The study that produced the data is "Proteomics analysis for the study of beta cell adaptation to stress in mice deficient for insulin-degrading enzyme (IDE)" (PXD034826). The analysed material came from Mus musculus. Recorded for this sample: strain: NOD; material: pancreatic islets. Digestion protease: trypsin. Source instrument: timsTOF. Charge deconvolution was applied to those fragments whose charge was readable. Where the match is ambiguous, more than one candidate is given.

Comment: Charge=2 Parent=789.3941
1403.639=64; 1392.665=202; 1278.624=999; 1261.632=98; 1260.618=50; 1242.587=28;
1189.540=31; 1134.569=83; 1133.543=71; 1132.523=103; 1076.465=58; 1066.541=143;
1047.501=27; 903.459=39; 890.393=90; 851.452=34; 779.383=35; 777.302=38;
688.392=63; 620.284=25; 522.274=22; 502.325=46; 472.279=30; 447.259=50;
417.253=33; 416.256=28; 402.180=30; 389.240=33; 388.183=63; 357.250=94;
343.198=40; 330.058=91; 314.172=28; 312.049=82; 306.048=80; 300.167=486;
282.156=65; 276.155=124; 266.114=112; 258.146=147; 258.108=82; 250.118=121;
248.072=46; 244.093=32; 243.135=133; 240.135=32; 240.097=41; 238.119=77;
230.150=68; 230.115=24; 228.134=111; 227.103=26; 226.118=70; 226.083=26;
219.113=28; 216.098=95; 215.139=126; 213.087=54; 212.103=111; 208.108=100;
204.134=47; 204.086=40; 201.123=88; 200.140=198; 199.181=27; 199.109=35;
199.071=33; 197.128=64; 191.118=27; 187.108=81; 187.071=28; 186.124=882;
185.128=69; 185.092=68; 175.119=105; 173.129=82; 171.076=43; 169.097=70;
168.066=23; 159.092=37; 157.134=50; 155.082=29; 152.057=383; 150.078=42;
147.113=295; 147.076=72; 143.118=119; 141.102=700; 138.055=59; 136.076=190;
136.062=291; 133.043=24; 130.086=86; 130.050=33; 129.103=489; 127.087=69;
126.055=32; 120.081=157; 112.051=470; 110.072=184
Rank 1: [+57.0215]-KNPDSQYGELIEK
Confidence: 0.70
Not ruled out: K[+57.0215]NPDSQYGELIEK [0.15]
Too few site-determining ions to place the modification firmly.
Explained peaks for the first candidate:
y11	1278.624
b1	186.124
y1-18	129.103
b2	300.167
y1	147.113
y12	1392.665
immonium Y	136.076
y2-18	258.146
y9	1066.541
y2	276.155
b7	890.393
y1-17	130.086
b2-18	282.156
y6	688.392
b9	1076.465
y11-18	1260.618
y4	502.325
y7	851.452
y3	389.240
b10	1189.540